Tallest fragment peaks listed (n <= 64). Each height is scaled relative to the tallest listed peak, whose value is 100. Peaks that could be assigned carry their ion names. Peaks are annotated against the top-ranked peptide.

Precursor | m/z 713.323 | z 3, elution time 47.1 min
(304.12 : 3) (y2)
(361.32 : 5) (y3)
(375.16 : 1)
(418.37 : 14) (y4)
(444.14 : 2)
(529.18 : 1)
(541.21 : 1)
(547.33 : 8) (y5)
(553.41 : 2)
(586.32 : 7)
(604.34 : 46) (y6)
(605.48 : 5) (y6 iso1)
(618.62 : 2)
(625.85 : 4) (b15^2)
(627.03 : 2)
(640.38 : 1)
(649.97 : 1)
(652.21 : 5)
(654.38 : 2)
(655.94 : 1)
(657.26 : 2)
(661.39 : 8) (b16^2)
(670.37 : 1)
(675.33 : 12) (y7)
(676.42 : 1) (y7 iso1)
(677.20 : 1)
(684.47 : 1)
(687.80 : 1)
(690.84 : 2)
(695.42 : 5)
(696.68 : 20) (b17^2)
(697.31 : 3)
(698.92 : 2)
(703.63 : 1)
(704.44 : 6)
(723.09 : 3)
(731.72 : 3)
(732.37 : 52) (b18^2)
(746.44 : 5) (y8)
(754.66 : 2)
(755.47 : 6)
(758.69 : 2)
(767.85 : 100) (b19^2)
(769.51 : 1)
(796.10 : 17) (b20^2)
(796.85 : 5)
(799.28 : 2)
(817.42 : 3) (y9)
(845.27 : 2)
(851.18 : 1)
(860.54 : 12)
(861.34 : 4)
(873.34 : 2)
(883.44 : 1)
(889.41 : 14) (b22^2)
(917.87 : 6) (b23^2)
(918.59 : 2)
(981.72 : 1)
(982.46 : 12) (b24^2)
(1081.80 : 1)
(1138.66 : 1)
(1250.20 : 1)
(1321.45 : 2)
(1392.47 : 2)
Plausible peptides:
- GP[+15.9949]GFGGYGPGSSAAAAAAAGEGGER: 30%
- GPGFGGYGP[+15.9949]GSSAAAAAAAGEGGER: 5%
These differ only in where the modification sits.
Precursor neutral mass: 2136.947 Da

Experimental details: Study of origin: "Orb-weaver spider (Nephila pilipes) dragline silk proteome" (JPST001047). The sample material stems from Nephila pilipes. Sample details: material: dragline silk. Cleavage enzyme: trypsin. Measured on LTQ Orbitrap. Low-resolution MS/MS; allow 0.5 m/z on fragment masses.